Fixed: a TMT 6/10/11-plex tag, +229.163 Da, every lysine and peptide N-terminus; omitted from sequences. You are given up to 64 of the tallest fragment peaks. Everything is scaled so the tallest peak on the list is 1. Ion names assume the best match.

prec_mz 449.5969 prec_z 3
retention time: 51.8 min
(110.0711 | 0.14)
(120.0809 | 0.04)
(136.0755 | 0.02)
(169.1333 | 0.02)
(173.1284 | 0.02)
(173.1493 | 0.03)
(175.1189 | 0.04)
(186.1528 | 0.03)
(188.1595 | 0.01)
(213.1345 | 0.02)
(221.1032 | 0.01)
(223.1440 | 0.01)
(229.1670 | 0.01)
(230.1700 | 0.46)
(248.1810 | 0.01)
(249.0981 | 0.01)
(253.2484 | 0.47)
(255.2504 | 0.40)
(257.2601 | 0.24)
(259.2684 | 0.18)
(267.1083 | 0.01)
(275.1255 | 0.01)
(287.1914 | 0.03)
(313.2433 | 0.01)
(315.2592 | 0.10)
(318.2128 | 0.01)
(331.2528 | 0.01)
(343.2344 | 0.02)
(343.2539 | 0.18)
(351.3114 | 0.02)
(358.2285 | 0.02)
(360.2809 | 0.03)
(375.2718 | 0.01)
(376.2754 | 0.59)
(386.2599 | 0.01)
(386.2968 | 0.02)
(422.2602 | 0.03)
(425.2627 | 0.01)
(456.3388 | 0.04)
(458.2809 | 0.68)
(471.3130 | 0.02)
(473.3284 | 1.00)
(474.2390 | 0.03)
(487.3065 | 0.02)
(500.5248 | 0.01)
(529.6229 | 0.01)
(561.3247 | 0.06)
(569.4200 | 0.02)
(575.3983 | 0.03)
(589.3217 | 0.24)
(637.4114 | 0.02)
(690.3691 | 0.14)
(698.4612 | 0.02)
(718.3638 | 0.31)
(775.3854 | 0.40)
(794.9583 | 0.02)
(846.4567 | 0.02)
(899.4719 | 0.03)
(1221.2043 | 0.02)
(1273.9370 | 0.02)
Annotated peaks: [(230.1700, "whole tag"), (315.2592, "a1"), (343.2539, "b1"), (376.2754, "y1"), (458.2809, "b2"), (473.3284, "y2"), (561.3247, "a3"), (589.3217, "b3"), (690.3691, "a4"), (718.3638, "b4"), (775.3854, "b5")]
First choice: LDMEGVPK
Probability: 0.99
Could also be: nothing close
Mods: only the fixed ones; Elemental formula: C54[13C]8H105N11[15N]2O17S; Calculated mass: 1345.7681 Da; Bonds covered: 7 of 7; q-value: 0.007; Protein: Aldose 1-epimerase (KIW84_010805, A0A9D4YN18); Precursor neutral mass: 1345.769 Da; Order not shown by the fragments: none

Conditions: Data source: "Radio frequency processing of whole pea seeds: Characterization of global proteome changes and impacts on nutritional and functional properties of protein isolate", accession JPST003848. Source organism: Lathyrus oleraceus subsp. oleraceus. Sample conditions: material: seed protein isolate. The protease used was trypsin. The instrument used was Q Exactive.